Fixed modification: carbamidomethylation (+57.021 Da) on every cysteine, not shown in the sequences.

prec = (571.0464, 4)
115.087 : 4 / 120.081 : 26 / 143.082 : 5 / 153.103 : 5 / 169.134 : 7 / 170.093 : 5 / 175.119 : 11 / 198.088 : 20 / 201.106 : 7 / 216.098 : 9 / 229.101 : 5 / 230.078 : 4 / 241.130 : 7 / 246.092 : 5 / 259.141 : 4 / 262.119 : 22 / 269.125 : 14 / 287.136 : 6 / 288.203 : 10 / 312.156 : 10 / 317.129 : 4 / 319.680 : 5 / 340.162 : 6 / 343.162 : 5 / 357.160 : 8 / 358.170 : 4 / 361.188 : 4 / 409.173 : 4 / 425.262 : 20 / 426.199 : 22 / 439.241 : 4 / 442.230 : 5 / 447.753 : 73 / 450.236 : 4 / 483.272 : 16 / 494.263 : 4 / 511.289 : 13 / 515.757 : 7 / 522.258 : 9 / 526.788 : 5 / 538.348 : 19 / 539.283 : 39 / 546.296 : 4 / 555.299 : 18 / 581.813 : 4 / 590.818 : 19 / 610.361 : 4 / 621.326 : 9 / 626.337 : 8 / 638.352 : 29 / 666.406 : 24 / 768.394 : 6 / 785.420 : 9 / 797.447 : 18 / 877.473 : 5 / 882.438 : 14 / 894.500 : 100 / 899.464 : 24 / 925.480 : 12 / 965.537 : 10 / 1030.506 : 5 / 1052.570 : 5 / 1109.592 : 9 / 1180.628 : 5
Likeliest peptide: PVDNIVFNMAAGSAPMQLHLR
Conf.: 99%
Mods: none
Chemical formula: C100H161N29O28S2
Error: +2.5 ppm
Share of listed intensity explained: 91%
Cleavages seen: 18 of 20
Source protein: Apolipoprotein M (APOM, O95445)
Protein positions: 65-85
Organism: Homo sapiens
Peak assignments: 175.119 is y1 +R | 288.203 is y2 +L | 425.262 is y3 +H | 538.348 is y4 +L | 666.406 is y5 +Q | 797.447 is y6 +M | 894.500 is y7 +P | 447.753 is y7^2 | 965.537 is y8 +A | 483.272 is y8^2 | 1052.570 is y9 +S | 526.788 is y9^2 | 1109.592 is y10 +G | 555.299 is y10^2 | 1180.628 is y11 +A | 590.818 is y11^2 | 626.337 is y12^2 +A | 312.156 is b3 +PVD | 426.199 is b4 +N | 539.283 is b5 +I | 638.352 is b6 +V | 785.420 is b7 +F | 899.464 is b8 +N | 1030.506 is b9 +M | 877.473 is y7-NH3 | 439.241 is y7-NH3^2 | 546.296 is y10-H2O^2 | 581.813 is y11-H2O^2 | 409.173 is b4-NH3 | 522.258 is b5-NH3 | 621.326 is b6-NH3 | 768.394 is b7-NH3 | 882.438 is b8-NH3 | 169.134 is a2 | 511.289 is a5 | 610.361 is a6 | 115.087 is int(AA-CO) | 143.082 is int(AA) | 198.088 is int(AGS-H2O) | 201.106 is int(PM-CO) | 216.098 is int(AGS) | 229.101 is int(PM) | 230.078 is int(DN) | 246.092 is int(NM) | 262.119 is int(FN) | 287.136 is int(AAGS) | 317.129 is int(NMA) | 343.162 is int(DNI) | 357.160 is int(PMQ) | 361.188 is int(VFN) | 442.230 is int(VDNI) | 120.081 is immonium F

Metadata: Sample from Homo sapiens. Dissociation method: HCD.